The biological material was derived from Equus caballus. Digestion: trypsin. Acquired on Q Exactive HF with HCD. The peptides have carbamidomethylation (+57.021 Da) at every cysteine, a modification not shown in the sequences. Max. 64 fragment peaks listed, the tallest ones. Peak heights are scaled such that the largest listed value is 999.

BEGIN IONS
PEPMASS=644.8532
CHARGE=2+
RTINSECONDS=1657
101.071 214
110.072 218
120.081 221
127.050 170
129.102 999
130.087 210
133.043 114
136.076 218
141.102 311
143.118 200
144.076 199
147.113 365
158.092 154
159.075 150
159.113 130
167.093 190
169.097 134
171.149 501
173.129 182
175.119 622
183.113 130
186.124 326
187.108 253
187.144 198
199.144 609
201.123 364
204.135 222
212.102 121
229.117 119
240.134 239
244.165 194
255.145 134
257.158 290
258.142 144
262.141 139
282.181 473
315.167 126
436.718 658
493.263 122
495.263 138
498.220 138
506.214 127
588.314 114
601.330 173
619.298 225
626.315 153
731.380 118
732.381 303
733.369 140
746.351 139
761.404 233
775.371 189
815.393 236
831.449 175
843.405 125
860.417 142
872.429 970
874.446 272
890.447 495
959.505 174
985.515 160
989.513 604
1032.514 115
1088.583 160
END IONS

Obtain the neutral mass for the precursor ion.
That works out to 1287.692 Da: (m/z − 1.00728) × 2.

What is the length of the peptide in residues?
A total of 11 residues.

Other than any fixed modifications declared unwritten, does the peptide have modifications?
Yes (deamidation on Q6).

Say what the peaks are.
147.11: y1+
262.14: y2+
761.40: y6+
890.45: y7+
989.51: y8+
495.26: y8++
1088.58: y9+
588.31: y10++
201.12: b2+
129.10: y1-H2O+
130.09: y1-NH3+
872.43: y7-H2O+
436.72: y7-H2O++
183.11: b2-H2O+
282.18: b3-H2O+
173.13: a2+

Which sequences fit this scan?
LSVVEQ(deam)EKIDK
Estimated probability: 95%
Could also be: none

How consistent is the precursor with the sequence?
Calculated m/z: 644.8534; error: -0.3 ppm.

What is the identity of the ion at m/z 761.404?
For m/z 761.404, the assignment is y6+: the last 6 residues (QEKIDK), charge 1+.

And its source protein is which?
phosphopyruvate hydratase (ENO1, A0A3Q2IEM4), residues 205 to 215.

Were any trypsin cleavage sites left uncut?
Missed cleavages: 1; C-terminal to K8.